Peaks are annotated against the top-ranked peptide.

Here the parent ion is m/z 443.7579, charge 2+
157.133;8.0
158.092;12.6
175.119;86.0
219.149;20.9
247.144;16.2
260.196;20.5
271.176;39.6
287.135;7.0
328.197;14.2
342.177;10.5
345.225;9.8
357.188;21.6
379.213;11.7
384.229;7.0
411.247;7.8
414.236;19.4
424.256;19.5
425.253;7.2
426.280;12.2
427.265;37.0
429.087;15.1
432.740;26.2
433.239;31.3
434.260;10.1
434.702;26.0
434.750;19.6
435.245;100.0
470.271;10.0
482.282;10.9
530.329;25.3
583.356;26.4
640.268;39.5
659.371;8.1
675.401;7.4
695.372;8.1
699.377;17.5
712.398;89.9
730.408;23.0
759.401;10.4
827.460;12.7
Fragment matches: 158.092 y1-NH3, 175.119 y1, 287.135 y2-NH3, 357.188 b3, 434.750 prec-H2O 2+, 435.245 prec-NH3 2+, 470.271 b4, 530.329 y4, 583.356 b5, 659.371 y5, 695.372 b6-NH3, 712.398 b6, 730.408 y6
Leading candidate: RAEIIER
Confidence: highly likely
Alternative assignments: RAEILER, less likely
Modifications: none
Formula: C37H67N13O12
Theoretical neutral mass: 885.5032 Da
Backbone bonds with an ion: 6 of 6
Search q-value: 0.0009
Neutral mass: 885.501 Da
Order not fixed by the main ion series: none

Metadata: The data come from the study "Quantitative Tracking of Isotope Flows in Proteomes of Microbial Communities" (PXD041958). Sample details: organism: acid mine drainage microbial community; material: biofilm; time: time point 0; setting: laboratory bioreactor, 40 °C, aerobic. Proteins were cut into peptides with trypsin. Data were collected with CID fragmentation on LTQ Orbitrap Velos.